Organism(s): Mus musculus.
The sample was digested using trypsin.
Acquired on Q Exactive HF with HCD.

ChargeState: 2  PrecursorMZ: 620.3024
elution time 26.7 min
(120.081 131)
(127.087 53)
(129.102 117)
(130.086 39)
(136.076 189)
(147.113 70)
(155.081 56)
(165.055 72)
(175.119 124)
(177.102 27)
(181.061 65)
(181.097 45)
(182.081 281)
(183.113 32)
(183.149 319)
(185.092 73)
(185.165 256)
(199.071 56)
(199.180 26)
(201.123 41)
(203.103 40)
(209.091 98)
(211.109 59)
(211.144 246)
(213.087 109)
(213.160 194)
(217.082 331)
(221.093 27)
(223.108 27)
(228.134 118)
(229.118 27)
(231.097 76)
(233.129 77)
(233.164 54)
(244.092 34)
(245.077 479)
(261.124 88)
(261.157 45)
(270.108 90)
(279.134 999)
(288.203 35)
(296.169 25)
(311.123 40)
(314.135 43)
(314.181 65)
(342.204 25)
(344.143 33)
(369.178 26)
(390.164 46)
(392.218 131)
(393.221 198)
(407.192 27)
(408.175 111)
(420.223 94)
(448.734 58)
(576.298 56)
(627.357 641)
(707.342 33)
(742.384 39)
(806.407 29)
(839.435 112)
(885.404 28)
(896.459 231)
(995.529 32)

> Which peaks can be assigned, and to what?
y1 (175.12), y2 (288.20), y5 (627.36), y5++ (314.18), y6 (742.38), y7 (839.44), y7++ (420.22), y8 (896.46), y8++ (448.73), y9 (995.53), b2 (245.08), b3 (344.14), a2 (217.08), internal GPD (270.11), internal VGPD (369.18)

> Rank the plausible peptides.
DEVGPDPNQLR
Reliability: confident

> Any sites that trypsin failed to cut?
Zero.

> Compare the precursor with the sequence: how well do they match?
Taking 620.3018 as the calculated m/z, the error equals +0.9 ppm.

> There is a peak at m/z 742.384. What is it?
You are looking at y6 at m/z 742.384, which corresponds to the last 6 residues (DPNQLR), charge 1+.

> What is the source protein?
Homogentisate 1,2-dioxygenase (Hgd, O09173), residues 86 to 96.